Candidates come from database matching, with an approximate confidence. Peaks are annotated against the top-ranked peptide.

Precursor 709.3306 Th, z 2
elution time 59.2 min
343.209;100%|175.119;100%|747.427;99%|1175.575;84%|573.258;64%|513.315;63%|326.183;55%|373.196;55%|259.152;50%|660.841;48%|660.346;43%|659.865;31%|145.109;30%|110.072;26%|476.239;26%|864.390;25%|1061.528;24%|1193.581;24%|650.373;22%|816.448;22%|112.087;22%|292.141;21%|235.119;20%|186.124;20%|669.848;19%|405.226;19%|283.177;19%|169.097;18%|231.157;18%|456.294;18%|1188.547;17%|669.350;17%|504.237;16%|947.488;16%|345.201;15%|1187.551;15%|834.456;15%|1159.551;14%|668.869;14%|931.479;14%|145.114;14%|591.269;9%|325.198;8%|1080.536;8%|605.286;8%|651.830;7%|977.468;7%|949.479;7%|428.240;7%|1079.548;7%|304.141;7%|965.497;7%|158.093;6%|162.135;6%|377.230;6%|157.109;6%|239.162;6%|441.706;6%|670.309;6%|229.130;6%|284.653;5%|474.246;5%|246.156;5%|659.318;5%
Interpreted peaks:
* 343.209 = y(3)
* 175.119 = y(1)
* 747.427 = y(7)
* 573.258 = b(4)-98
* 513.315 = y(5)
* 326.183 = y(3)-17
* 373.196 = b(2)
* 259.152 = b(1)
* 660.346 = p-98^2+
* 145.109 = intact tag
* 110.072 = imm. H
* 476.239 = a(3)
* 864.390 = b(7)-98
* 1061.528 = y(10)-98
* 650.373 = y(6)
* 816.448 = y(8)-98
* 112.087 = imm. R-17
* 292.141 = int. PHG
* 235.119 = int. PH
* 405.226 = int. PHGI
* 169.097 = int. PA
* 231.157 = a(1)
* 456.294 = y(4)
* 504.237 = b(3)
* 947.488 = y(9)-98
* 345.201 = a(2)
* 325.198 = y(3)-18
* 977.468 = b(8)-98
* 158.093 = y(1)-17
* 157.109 = y(1)-18
* 670.309 = b(5)-98
* 229.130 = y(2)-17
* 474.246 = y(9)-98^2+
* 246.156 = y(2)
Possible sequences:
- (itraq4)-NNMS(ph)PHGIPAR - very high, 99%
Precursor mass error: +0.8 ppm
Intensity explained: 69%
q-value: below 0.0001
Protein match: Metastasis-associated protein MTA1 (Mta1, Q8K4B0)
Position in protein: 446-456
Organism: Mus musculus

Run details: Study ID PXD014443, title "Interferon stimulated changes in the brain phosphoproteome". The sample comes from Mus musculus. Recorded for this sample: material: primary astrocytes; extract: singly phosphorylated peptides; fraction: 2. Proteolysis was carried out with trypsin. Instrument for these spectra: Q Exactive.